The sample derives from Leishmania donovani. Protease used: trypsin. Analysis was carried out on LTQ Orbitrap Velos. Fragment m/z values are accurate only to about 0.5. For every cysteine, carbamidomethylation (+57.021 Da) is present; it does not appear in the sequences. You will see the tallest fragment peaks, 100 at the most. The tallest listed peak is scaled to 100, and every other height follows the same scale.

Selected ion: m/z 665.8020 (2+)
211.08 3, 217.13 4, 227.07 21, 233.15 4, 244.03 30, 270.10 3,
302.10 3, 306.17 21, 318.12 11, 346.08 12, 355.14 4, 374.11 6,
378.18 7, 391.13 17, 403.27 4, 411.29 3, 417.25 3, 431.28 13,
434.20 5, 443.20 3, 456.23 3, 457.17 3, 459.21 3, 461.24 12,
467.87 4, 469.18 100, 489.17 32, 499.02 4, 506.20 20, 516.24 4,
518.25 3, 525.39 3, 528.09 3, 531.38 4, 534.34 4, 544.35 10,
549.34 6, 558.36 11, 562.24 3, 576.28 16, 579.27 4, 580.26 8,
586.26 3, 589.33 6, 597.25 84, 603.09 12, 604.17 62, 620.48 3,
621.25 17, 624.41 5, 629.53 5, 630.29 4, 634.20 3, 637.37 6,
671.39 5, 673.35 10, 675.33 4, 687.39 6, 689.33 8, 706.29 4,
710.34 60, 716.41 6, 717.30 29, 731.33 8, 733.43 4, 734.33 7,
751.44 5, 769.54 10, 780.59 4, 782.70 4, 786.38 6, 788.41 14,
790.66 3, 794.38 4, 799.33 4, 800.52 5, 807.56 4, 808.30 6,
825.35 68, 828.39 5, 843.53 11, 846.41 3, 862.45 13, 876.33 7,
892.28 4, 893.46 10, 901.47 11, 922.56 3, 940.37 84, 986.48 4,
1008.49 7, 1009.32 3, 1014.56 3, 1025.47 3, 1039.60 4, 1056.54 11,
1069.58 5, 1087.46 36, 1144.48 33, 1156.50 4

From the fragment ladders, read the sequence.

The precursor's neutral mass is 1329.589 Da, given m/z 665.8020 and charge 2+.

In the y series, reading runs from the C-terminus and begins at water plus a proton (19.018):
y2 306.17: +287.15 = possibly M + R, or T + W
y3 469.18: +163.01 = Y
y4 597.25: +128.07 = K/Q
y5 710.34: +113.09 = L/I
y6 825.35: +115.01 = D
y7 940.37: +115.02 = D
y8 1087.46: +147.09 = F
y9 1144.48: +57.02 = G
Delta (MH+ - last y): 186.12 = W

b-ion ladder, read starting at the N-terminus, from a single proton (1.007):
b2 244.03: +243.02 = possibly D + K/Q, or E + N, or G + W, or R + S
b3 391.13: +147.10 = F
b4 506.20: +115.07 = D
b5 621.25: +115.05 = D
b6 734.33: +113.08 = L/I
b7 862.45: +128.12 = K/Q
b8 1025.47: +163.02 = Y
b9 1156.50: +131.03 = M
The gap from the last b ion to the whole peptide (MH+, less water) is 156.09, which corresponds to R

Match = WGFDDLQYMR, mass (calc.) = 1329.581 Da. The steps do not tell L from I or K from Q, so the letters chosen there are not shown by the ladders.

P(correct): 99%
Peak assignments:
227.07: b2-17
244.03: b2
306.17: y2
391.13: b3
469.18: y3
506.20: b4
544.35: y8(2+)
579.27: y4-18
580.26: y4-17
597.25: y4
603.09: b5-18
621.25: b5
706.29: a6
710.34: y5
734.33: b6
808.30: y6-17
825.35: y6
862.45: b7
940.37: y7
1025.47: b8
1087.46: y8
1144.48: y9
1156.50: b9